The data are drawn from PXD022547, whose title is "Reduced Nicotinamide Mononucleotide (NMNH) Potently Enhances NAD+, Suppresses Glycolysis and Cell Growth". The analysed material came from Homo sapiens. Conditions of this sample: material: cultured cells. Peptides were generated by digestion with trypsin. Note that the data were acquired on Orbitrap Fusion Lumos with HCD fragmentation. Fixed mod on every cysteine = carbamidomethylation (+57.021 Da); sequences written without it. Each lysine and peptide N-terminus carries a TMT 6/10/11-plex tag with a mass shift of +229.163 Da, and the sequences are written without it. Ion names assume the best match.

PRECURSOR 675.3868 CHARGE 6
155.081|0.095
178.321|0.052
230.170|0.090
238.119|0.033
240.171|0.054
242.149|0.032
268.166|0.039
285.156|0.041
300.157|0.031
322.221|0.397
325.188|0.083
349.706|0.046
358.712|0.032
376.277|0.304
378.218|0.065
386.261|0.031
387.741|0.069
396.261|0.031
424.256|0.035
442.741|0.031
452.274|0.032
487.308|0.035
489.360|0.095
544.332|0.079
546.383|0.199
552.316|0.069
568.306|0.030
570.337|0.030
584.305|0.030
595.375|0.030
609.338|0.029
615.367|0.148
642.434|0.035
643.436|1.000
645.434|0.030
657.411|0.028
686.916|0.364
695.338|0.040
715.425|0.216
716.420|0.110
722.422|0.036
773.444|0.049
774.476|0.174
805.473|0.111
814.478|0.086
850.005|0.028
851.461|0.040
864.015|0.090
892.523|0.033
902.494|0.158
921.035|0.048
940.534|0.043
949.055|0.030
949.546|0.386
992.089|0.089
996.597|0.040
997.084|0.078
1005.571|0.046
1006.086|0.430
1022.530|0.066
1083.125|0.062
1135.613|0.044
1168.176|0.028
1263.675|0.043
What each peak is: 376.277: y1+, 489.360: y2+, 546.383: y3+, 643.436: y4+, 322.221: y4++, 774.476: y5+, 387.741: y5++, 487.308: b3+, 544.332: b4+, 615.367: b5+, 716.420: b6+, 773.444: b7+, 686.916: b10++, 715.425: b11++, 814.478: b13++, 864.015: b14++, 892.523: b15++, 921.035: b16++, 949.546: b17++, 1006.086: b18++, 1083.125: b20++, 1168.176: b22++, 805.473: b13-H2O++, 940.534: b17-H2O++, 997.084: b18-H2O++, 155.081: int(GP), 242.149: int(LQ), 268.166: int(GLP), 285.156: int(GVQ), 300.157: int(GEI), 325.188: int(GGLP), 424.256: int(PGIGV), 552.316: int(PGIGVQ), 657.411: int(GEIK), 230.170: tag ion
Match: GSLGATGEIKGPTVGGGLPGIGVQGLEGNLQMPGIK
Confidence: 99%
Molecular formula: C170[13C]12H307N44[15N]3O53S
Explained intensity: 80%
Backbone bonds with an ion: 20 of 35
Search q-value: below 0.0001
Neutral mass: 4046.277 Da
Order not fixed by the main ion series: G1-L3, E8-K10, P12-T13, P19-G20, I21-G22, V23-Q31